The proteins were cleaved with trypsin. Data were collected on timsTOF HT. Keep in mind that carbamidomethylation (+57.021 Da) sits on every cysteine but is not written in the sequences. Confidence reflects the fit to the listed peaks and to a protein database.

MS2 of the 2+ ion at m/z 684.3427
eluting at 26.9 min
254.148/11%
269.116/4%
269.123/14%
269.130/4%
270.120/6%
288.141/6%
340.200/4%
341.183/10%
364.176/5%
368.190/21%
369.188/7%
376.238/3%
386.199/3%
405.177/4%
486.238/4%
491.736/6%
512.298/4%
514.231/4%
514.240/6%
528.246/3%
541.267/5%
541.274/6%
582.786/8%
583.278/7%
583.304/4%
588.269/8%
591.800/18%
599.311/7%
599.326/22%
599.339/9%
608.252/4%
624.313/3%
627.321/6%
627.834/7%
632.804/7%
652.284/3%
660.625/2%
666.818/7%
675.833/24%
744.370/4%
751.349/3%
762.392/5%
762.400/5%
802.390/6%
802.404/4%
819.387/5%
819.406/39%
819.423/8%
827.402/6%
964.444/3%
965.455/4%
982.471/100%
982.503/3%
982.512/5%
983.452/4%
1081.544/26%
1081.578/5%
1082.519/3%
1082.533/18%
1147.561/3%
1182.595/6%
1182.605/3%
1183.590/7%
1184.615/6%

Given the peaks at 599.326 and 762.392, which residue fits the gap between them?
Spacing 163.066 -> tyrosine (Y), residue mass 163.063.

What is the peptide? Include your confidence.
NATVYGYSHSLR [firm]

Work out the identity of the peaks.
- 269.123: b3-18
- 368.190: b4-18
- 386.199: b4
- 491.736: y8(2+)
- 512.298: y4
- 541.274: y9(2+)
- 582.786: y10-18(2+)
- 583.278: y10-17(2+)
- 588.269: b6-18
- 591.800: y10(2+)
- 599.326: y5
- 627.321: y11(2+)
- 675.833: precursor-17(2+)
- 744.370: y6-18
- 751.349: b7-18
- 762.392: y6
- 802.390: y7-17
- 819.406: y7
- 964.444: y8-18
- 965.455: y8-17
- 982.471: y8
- 1081.544: y9
- 1182.595: y10
- 1183.590: y10 M+1

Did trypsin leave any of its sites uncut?
Count: 0.

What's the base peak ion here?
It is y8 at m/z 982.471: the last 8 residues (YGYSHSLR), charge 1+.